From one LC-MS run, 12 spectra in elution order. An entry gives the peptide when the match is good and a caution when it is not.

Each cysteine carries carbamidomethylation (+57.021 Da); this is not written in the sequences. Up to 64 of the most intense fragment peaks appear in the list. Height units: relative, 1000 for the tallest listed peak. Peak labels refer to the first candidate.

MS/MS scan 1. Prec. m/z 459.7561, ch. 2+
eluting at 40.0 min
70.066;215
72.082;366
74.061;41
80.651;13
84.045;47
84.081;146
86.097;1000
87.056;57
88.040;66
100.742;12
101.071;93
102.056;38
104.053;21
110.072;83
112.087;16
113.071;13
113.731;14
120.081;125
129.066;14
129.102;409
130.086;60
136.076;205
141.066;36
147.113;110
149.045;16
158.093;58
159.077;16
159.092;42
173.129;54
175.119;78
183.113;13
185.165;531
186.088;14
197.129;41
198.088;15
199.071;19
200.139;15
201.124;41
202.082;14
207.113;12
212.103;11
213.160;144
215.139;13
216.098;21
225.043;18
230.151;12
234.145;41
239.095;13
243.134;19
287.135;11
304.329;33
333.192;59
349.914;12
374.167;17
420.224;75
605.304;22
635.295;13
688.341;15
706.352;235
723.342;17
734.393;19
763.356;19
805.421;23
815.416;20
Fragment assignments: y1 +K at 147.113 | y2 +W at 333.192 | y3 +S at 420.224 | y5 +GQ at 605.304 | y6 +T at 706.352 | y7 +V at 805.421 | b2 +LV at 213.160 | y1-H2O at 129.102 | y1-NH3 at 130.086 | y6-H2O at 688.341 | a2 at 185.165 | int. TG-H2O at 141.066 | int. GQ-CO at 158.093 | int. TG at 159.077 | int. VT-CO at 173.129 | int. VT-H2O at 183.113 | int. GQ at 186.088 | int. QS-H2O at 198.088 | int. VT at 201.124 | int. QS at 216.098 | int. TGQ at 287.135 | int. TGQS at 374.167 | imm. V at 72.082 | imm. T at 74.061 | imm. Q-NH3 at 84.045 | imm. K-NH3 at 84.081 | imm. L/I at 86.097 | imm. Q at 101.071 | imm. W at 159.092
First choice: LVTGQSWK (0.90)
Precursor error: +0.6 ppm; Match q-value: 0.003; Measured neutral mass: 917.498 Da

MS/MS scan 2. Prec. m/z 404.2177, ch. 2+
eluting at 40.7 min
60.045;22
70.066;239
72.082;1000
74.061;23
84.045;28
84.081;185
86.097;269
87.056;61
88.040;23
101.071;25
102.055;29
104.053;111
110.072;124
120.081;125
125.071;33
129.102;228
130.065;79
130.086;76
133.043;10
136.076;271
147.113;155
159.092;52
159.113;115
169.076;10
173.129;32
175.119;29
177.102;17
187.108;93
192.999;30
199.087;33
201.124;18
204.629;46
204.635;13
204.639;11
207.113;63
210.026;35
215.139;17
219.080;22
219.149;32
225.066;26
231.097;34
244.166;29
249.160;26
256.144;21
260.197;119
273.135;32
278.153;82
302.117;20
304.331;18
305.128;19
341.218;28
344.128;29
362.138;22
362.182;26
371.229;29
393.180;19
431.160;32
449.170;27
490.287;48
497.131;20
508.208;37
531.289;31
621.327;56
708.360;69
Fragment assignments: y1 +K at 147.113 | y2 +L at 260.197 | y4 +TE at 490.287 | y5 +M at 621.327 | y6 +S at 708.360 | b2 +VS at 187.108 | y1-H2O at 129.102 | y1-NH3 at 130.086 | y3-H2O at 371.229 | a2 at 159.113 | int. SM at 219.080 | int. TE at 231.097 | int. MTE-H2O at 344.128 | int. MTE at 362.138 | int. SMTE at 449.170 | imm. S at 60.045 | imm. V at 72.082 | imm. T at 74.061 | imm. E-H2O at 84.045 | imm. K-NH3 at 84.081 | imm. L/I at 86.097 | imm. E at 102.055 | imm. M at 104.053
First choice: VSMTELK (0.85)
Precursor error: +0.1 ppm; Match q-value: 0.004; Measured neutral mass: 806.421 Da

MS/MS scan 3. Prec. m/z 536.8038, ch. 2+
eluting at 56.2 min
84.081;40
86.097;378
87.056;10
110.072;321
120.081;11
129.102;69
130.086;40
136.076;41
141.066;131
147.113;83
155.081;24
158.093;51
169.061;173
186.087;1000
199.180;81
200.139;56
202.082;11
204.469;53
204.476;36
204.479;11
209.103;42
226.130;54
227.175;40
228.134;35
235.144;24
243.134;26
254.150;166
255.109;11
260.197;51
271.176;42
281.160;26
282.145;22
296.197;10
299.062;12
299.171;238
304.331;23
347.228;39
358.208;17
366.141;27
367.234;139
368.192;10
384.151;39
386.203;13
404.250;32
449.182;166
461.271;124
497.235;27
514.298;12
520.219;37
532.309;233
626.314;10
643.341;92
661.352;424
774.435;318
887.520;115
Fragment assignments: y1 +K at 147.113 | y4 +ISN at 461.271 | y5 +A at 532.309 | y6 +E at 661.352 | y7 +I at 774.435 | y8 +L at 887.520 | b2 +QG at 186.087 | b3 +L at 299.171 | y1-H2O at 129.102 | y1-NH3 at 130.086 | y5-H2O at 514.298 | y6-H2O at 643.341 | b2-NH3 at 169.061 | b3-H2O at 281.160 | b3-NH3 at 282.145 | a2 at 158.093 | a3 at 271.176 | int. LI-CO at 199.180 | int. SN at 202.082 | int. LI at 227.175 | int. IE at 243.134 | int. AISN at 386.203 | imm. K-NH3 at 84.081 | imm. L/I at 86.097 | imm. N at 87.056
First choice: QGLIEAISNK (0.95)
Precursor error: +0.6 ppm; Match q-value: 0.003; Source protein: Reverse transcriptase domain-containing protein (SNEC2469_LOCUS707, A0A812J049); Measured neutral mass: 1071.593 Da

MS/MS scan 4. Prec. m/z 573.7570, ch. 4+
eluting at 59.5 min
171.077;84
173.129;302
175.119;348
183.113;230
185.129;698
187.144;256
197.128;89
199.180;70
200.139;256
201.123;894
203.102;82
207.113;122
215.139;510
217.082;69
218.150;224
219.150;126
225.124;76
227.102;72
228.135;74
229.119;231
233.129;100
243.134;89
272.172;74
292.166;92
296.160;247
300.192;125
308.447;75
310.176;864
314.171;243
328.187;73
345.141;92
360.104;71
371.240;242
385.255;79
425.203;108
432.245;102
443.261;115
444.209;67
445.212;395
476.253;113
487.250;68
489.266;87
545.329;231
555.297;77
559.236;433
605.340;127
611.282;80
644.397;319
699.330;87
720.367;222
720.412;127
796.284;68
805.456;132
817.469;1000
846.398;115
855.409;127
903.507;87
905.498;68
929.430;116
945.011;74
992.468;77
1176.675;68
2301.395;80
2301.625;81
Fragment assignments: y2 +YK at 310.176 | y3 +D at 425.203 | y4 +W at 611.282 | y6 +ML at 855.409 | y7 +H at 992.468 | b2 +AK at 200.139 | b4 +ED at 444.209 | b5 +D at 559.236 | y2-H2O at 292.166 | b2-NH3 at 183.113
First choice: AKEDDLTTECHHMLWDYK (0.90)
Precursor error: +0.1 ppm; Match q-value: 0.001; Measured neutral mass: 2290.999 Da

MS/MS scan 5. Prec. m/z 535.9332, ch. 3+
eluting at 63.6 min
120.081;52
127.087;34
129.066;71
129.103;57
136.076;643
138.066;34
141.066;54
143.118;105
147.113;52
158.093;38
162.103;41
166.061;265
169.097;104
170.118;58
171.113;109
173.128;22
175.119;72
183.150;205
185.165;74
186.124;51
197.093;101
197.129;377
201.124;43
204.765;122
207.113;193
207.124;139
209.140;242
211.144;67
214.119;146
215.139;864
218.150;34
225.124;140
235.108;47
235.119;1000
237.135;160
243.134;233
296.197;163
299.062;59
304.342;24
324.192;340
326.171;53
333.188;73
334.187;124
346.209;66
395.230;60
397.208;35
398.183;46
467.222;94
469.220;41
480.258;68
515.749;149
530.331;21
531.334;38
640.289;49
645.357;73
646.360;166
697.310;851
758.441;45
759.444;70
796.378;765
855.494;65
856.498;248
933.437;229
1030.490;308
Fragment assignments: none made
First choice: unknown
Measured neutral mass: 1604.778 Da

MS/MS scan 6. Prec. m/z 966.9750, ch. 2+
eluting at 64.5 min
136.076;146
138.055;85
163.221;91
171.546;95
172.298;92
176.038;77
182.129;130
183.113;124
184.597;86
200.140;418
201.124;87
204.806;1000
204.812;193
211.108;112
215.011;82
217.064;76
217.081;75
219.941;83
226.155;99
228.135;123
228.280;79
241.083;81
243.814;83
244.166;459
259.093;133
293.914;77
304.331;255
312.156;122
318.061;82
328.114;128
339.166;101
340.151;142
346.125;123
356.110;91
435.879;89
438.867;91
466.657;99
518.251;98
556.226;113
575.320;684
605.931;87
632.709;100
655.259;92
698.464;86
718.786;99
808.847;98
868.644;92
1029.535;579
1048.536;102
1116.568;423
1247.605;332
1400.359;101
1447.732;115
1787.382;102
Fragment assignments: y2 +PK at 244.166 | y5 +PSF at 575.320 | y10 at 1029.535 | y11 +S at 1116.568 | y12 +M at 1247.605 | y14 +SI at 1447.732 | b2 +QV at 228.135 | y2-H2O at 226.155 | b2-NH3 at 211.108 | b3-H2O at 339.166 | b3-NH3 at 340.151 | b5-NH3 at 556.226 | a2 at 200.140 | int. SI-H2O at 183.113 | int. SI at 201.124 | int. ES at 217.081 | int. EE-H2O at 241.083 | int. EE at 259.093 | int. EES-H2O at 328.114 | int. EES at 346.125
First choice: QVEESIMSPTAGQPSFPK (0.90)
Precursor error: +2.9 ppm; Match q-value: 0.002; Measured neutral mass: 1931.935 Da

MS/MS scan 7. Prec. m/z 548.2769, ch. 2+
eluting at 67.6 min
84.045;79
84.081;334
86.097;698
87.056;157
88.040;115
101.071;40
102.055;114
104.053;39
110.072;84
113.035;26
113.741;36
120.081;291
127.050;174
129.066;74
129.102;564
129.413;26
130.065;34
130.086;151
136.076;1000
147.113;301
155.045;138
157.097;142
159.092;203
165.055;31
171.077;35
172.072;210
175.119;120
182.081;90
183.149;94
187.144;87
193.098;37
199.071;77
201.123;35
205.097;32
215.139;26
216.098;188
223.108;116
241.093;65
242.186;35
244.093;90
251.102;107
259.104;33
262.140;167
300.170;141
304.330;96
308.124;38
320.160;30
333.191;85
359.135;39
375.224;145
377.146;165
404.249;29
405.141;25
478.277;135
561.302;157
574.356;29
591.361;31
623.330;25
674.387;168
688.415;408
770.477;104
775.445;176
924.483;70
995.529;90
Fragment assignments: y1 +K at 147.113 | y2 +D at 262.140 | y3 +L at 375.224 | y4 +W at 561.302 | y5 +L at 674.387 | y7 +SY at 924.483 | b2 +GN at 172.072 | b3 +S at 259.104 | y1-H2O at 129.102 | y1-NH3 at 130.086 | b2-NH3 at 155.045 | b3-H2O at 241.093 | b4-NH3 at 405.141 | int. SY-CO at 223.108 | int. SY at 251.102 | int. LW at 300.170 | imm. K-NH3 at 84.081 | imm. L/I at 86.097 | imm. N at 87.056 | imm. D at 88.040 | imm. Y at 136.076 | imm. W at 159.092
First choice: GNSYLWLDK (0.99)
Precursor error: -0.4 ppm; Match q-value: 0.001; Measured neutral mass: 1094.539 Da
Likely interfering peptide: VGYSPIGFVR (2+, m/z 547.80): b2 at 157.097 | y1 at 175.119 | b3 at 320.160 | y4 at 478.277 | y5 at 591.361 | y6 at 688.415 | y7 at 775.445 | y9 at 995.529

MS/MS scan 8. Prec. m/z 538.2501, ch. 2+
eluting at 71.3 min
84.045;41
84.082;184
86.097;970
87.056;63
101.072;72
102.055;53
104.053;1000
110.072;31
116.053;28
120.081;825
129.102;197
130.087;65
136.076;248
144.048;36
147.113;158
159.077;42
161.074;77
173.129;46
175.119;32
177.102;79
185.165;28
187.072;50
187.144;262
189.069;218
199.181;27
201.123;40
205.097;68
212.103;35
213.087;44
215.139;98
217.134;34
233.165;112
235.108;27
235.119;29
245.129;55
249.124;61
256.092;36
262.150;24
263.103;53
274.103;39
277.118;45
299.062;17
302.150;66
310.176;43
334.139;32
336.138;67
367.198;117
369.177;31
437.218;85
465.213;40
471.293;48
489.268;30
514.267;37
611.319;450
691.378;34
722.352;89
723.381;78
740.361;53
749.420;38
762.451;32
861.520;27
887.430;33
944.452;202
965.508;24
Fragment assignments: none made
First choice: none found
Measured neutral mass: 1074.486 Da

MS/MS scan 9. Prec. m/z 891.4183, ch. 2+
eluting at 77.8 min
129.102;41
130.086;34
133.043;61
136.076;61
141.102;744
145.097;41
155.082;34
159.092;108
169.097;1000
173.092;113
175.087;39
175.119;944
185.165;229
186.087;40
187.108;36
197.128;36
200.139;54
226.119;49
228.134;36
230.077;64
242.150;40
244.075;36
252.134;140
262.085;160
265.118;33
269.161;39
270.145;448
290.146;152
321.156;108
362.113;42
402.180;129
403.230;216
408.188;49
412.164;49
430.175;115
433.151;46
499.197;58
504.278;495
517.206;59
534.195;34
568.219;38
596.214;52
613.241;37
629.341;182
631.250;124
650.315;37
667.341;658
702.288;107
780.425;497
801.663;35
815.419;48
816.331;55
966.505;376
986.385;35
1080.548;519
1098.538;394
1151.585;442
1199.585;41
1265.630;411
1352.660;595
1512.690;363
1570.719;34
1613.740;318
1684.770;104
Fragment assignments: none made
First choice: no peptide assigned
Measured neutral mass: 1780.822 Da

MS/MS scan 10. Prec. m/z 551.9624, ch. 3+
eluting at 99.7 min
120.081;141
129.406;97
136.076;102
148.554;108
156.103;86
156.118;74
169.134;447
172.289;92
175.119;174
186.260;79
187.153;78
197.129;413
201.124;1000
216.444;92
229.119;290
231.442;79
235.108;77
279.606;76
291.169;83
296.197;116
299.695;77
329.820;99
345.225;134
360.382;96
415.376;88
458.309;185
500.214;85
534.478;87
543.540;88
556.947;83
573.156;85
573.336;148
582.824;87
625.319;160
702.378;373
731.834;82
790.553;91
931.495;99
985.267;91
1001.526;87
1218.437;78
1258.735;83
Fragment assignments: y1 +R at 175.119 | y3 +VA at 345.225 | y4 +L at 458.309 | y5 +D at 573.336 | y6 +E at 702.378 | y9 +AEV at 1001.526 | b2 +DI at 229.119 | a2 at 201.124 | int. PVV at 296.197 | int. PVVEAE at 625.319
First choice: DIPVVEAEVEDLVAR (0.99)
Precursor error: +2.0 ppm; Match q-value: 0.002; Measured neutral mass: 1652.865 Da

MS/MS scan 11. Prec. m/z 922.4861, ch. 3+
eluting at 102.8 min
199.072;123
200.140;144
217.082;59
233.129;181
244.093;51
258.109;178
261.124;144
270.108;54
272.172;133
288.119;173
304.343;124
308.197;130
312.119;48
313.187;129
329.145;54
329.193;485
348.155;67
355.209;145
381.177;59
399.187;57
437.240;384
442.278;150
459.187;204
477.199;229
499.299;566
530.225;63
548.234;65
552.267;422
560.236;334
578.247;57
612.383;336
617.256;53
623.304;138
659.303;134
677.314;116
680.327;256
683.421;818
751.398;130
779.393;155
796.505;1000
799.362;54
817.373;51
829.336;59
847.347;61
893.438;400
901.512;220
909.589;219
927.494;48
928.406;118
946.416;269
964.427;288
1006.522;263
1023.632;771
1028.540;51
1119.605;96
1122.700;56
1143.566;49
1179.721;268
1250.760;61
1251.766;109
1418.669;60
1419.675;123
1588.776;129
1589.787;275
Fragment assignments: none made
First choice: none found
Measured neutral mass: 2764.436 Da

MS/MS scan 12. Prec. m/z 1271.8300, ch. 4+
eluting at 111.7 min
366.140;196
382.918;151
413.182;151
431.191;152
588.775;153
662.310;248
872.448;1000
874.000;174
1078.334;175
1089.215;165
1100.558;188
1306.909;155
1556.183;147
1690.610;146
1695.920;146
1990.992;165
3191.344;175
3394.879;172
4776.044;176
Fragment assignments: none made
First choice: unknown
Measured neutral mass: 5083.291 Da

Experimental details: Proteolysis: trypsin. Analysis was carried out on Q Exactive.